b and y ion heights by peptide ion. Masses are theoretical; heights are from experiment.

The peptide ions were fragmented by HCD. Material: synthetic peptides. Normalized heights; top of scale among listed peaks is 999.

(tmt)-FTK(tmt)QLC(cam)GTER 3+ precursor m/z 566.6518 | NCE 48
175.1190,999 y1+
304.1616,70 y2+
377.2386,220 b1+
405.2092,20 y3+
418.2757,330 b3++
462.2307,100 y4+
478.2863,80 b2+
482.3050,330 b4++
538.8470,80 b5++
618.8624,50 b6++
622.2614,80 y5+
647.3731,30 b7++
661.3584,30 y9++
735.3454,80 y6+
762.4183,20 b9++
863.4040,60 y7+

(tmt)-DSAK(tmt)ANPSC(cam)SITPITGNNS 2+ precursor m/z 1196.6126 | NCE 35
220.0928,50 y2+
334.1357,40 y3+
345.1971,260 b1+
432.2292,40 b2+
492.2049,260 y5+
503.2663,50 b3+
695.3635,360 b9++
702.3417,619 y7+
738.8795,809 b10++
795.4215,599 b11++
803.3893,160 y8+
845.9454,999 b12++
860.5242,260 b4+
894.4717,70 b13++
931.5613,230 b5+
951.0138,310 b14++
1001.5376,100 b15++
1045.6042,849 b6+
1087.0698,60 b17++
1142.6570,40 b7+
1144.0913,80 b18++
1229.6890,90 b8+
1389.7197,60 b9+
1476.7517,140 b10+
1589.8358,180 b11+
1690.8834,220 b12+

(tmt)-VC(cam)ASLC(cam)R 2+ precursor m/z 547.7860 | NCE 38
175.1190,999 y1+
329.2386,270 b1+
335.1496,110 y2+
489.2693,200 b2+
535.2657,90 y4+
560.3064,230 b3+
606.3028,140 y5+
647.3384,799 b4+
760.4225,470 b5+
766.3334,529 y6+

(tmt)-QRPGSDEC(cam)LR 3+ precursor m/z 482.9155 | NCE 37
175.1190,999 y1+
257.6686,360 b2++
288.2030,150 y2+
358.2288,360 b1+
435.7352,849 b6++
448.2337,430 y3+
467.2084,80 y8++
500.2565,619 b7++
545.2589,120 y9++
577.2762,719 y4+
580.2718,420 b8++
692.3032,350 y5+
779.3352,280 y6+
836.3567,300 y7+
933.4095,569 y8+

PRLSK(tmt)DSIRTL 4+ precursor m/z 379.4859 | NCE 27
132.1019,60 y1+
184.1263,70 b3++
227.6423,230 b4++
233.1496,50 y2+
254.1611,220 b2+
271.1832,90 b5+++
295.1870,30 y5++
309.5255,709 b6+++
338.5362,100 b7+++
367.2452,80 b3+
389.2507,999 y3+
406.2712,619 b5++
428.2646,170 b9+++
454.2773,60 b4+
461.9472,120 b10+++
463.7847,839 b6++
473.2945,220 y10+++
502.3347,450 y4+
507.3007,539 b7++
531.3295,230 y7++
574.8455,80 y8++
589.3668,529 y5+
631.3875,50 y9++
704.3937,290 y6+

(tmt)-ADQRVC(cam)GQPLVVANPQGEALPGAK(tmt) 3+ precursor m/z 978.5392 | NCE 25
598.8455,400 y10++
601.3871,999 y4+
727.3928,200 b11++
776.9270,200 b12++
812.4456,200 b13++
869.4670,599 b14++
1167.1154,599 b20++
1196.6836,400 y10+

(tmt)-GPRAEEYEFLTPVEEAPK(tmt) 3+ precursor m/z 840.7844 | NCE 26
237.1679,34 y2++
370.7163,11 b5++
376.2757,46 y1+
435.2375,23 b6++
473.3285,700 y2+
499.7896,448 y7++
516.7692,11 b7++
544.3656,218 y3+
550.3135,149 y8++
581.2905,126 b8++
654.8247,299 b9++
673.4082,161 y4+
711.3668,528 b10++
761.8906,999 b11++
802.4508,207 y5+
810.4170,34 b12++
826.4427,34 y12++
859.9512,115 b13++
901.5192,57 y6+
924.4725,103 b14++
988.9938,138 b15++
998.5720,482 y7+
1024.5123,138 b16++
1099.6196,69 y8+
1161.5737,23 b8+
1308.6422,23 b9+
1421.7262,34 b10+
1522.7739,69 b11+

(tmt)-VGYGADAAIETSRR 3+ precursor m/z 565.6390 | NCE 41
166.1137,20 y2++
175.1190,659 y1+
209.6297,10 y3++
260.1535,190 y4++
324.6748,70 y5++
329.2386,200 b1+
381.2169,150 y6++
386.2601,190 b2+
416.7354,110 y7++
418.2521,40 y3+
452.2540,689 y8++
509.7674,40 y9++
519.2997,140 y4+
545.2860,20 y10++
549.3234,260 b3+
573.7968,40 y11++
606.3448,519 b4+
648.3423,130 y5+
655.3284,40 y12++
677.3820,210 b5+
683.8391,200 y13++
760.8990,70 b13++
761.4265,140 y6+
792.4089,999 b6+
832.4636,40 y7+
863.4460,360 b7+
903.5007,40 y8+
934.4832,270 b8+
1047.5673,30 b9+
1176.6099,20 b10+

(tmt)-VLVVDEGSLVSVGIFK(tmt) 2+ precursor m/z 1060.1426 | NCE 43
329.2386,959 b1+
376.2757,360 y1+
442.3227,999 b2+
523.3442,370 y2+
541.3911,599 b3+
636.4282,70 y3+
640.4595,180 b4+
693.4497,240 y4+
755.4865,280 b5+
792.5181,70 y5+
879.5501,130 y6+
884.5291,80 b6+
941.5505,70 b7+
978.6185,30 y7+
1028.5825,120 b8+
1091.7026,10 y8+
1141.6666,40 b9+
1240.7350,20 b10+
1327.7671,10 b11+

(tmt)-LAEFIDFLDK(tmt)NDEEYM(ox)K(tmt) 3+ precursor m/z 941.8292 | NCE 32
343.2543,526 b1+
376.2757,263 y1+
414.2914,263 b2+
523.3112,53 y2+
543.3340,421 b3+
686.3745,158 y3+
690.4024,263 b4+
765.8973,946 y8++
803.4865,210 b5+
815.4171,53 y4+
823.4108,53 y9++
825.9790,158 b10++
883.0005,158 b11++
918.5134,894 b6+
940.5139,999 b12++
944.4597,315 y5+
953.4871,473 y11++
1005.0352,263 b13++
1011.0005,105 y12++
1059.4866,53 y6+
1065.5818,158 b7+
1067.5426,158 y13++
1069.5565,368 b14++
1141.0768,210 y14++
1151.0881,210 b15++
1178.6659,105 b8+
1205.5980,105 y15++
1224.6058,105 b16++
1241.1166,263 y16++
1293.6929,736 b9+

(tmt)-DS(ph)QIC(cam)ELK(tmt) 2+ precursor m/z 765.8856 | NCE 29
345.1971,999 b1+
376.2757,939 y1+
489.3598,400 y2+
512.1955,350 b2+
618.4024,220 y3+
753.3381,190 b4+
778.4330,589 y4+
891.5171,400 y5+
1019.5757,500 y6+
1042.4114,130 b6+
1155.4955,140 b7+

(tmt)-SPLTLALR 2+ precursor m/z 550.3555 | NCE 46
175.1190,999 y1+
287.1896,60 y5++
288.2030,120 y2+
317.2022,500 b1+
359.2401,90 y3+
414.2550,30 b2+
472.3242,90 y4+
527.3391,420 b3+
573.3719,120 y5+
628.3867,769 b4+
686.4559,70 y6+
741.4708,280 b5+
783.5087,280 y7+
812.5079,120 b6+

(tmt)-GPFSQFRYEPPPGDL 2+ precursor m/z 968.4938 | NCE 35
247.1288,10 y2+
287.1917,310 b1+
384.2444,30 b2+
401.2031,250 y4+
498.2558,939 y5+
525.2901,250 b7++
531.3129,130 b3+
595.3086,929 y6+
606.8218,90 b8++
618.3448,110 b4+
671.3431,999 b9++
719.8694,679 b10++
746.4034,250 b5+
768.3959,430 b11++
816.9222,110 b12++
845.4330,140 b13++
893.4719,120 b6+
902.9464,849 b14++
1043.5156,60 y9+
1049.5730,90 b7+
1190.5841,70 y10+
1212.6364,80 b8+
1318.6426,40 y11+
1341.6790,599 b9+
1405.6747,60 y12+
1438.7317,80 b10+
1649.7958,120 y14+